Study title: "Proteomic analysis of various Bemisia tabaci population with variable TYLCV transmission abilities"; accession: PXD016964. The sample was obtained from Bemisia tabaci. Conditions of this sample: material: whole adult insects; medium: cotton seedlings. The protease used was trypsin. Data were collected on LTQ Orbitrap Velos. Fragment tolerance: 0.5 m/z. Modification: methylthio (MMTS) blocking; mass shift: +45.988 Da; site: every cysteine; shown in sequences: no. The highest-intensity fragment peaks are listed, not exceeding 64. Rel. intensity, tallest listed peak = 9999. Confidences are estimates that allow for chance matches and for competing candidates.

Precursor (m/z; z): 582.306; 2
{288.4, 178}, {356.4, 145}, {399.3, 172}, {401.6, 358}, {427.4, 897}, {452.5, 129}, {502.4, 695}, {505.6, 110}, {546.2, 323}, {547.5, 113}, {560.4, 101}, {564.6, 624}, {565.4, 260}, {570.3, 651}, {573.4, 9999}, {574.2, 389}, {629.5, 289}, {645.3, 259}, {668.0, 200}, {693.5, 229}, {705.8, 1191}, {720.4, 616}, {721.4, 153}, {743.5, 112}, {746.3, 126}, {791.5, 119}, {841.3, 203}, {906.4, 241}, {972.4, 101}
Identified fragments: 502.4 = y4, 720.4 = y6 +FA, 906.4 = y8 +DA, 427.4 = b4-17, 645.3 = b6-17, 721.4 = y6 isotope
Best candidate: QEDAFATLLR
Confidence: confident
Other contenders: none in contention
Mods: none
Intensity explained: 15%
Protein: Mitochondrial ribosomal protein S28 (BEMITA_LOCUS5751, A0A9P0F0F9)
Location: 82-91
Precursor neutral mass: 1162.597 Da